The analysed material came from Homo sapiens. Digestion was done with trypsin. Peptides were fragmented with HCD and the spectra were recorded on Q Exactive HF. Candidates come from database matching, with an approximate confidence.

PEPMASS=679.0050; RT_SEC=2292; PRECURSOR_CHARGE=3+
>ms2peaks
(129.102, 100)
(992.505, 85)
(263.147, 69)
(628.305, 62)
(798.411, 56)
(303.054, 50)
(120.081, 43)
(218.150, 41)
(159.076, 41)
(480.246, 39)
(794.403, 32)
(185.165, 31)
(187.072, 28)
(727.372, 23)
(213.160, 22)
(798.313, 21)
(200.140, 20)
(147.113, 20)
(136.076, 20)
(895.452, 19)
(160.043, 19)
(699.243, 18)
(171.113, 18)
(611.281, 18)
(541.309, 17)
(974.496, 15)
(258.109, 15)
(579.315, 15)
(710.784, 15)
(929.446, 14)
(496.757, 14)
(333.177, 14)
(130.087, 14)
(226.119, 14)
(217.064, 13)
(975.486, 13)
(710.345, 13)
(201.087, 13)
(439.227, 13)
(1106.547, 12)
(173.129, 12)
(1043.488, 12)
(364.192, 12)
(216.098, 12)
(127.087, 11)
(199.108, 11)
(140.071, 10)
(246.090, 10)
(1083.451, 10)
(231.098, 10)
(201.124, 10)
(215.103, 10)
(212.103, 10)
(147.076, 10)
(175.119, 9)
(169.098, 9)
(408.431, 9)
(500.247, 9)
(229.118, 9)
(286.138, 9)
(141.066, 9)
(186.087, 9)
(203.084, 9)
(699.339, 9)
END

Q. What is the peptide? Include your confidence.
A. DAAKNQVAMNPTNTVFDAK
How sure: firm
Competing matches: none close

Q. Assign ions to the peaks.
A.
mz,ion
147.11,y1
218.15,y2
333.18,y3
480.25,y4
579.32,y5
794.40,y7
895.45,y8
992.51,y9
496.76,y9(2+)
1106.55,y10
187.07,b2
258.11,b3
500.25,b5
628.31,b6
727.37,b7
364.19,b7(2+)
798.41,b8
929.45,b9
1043.49,b10
129.10,y1-H2O
130.09,y1-NH3
200.14,y2-H2O
201.12,y2-NH3
439.23,y8-H2O(2+)
974.50,y9-H2O
975.49,y9-NH3
611.28,b6-NH3
710.35,b7-NH3
159.08,a2
171.11,int(VA)
199.11,int(PT)
203.08,int(AM)
212.10,int(NP)
216.10,int(TN)
246.09,int(MN)
120.08,imm F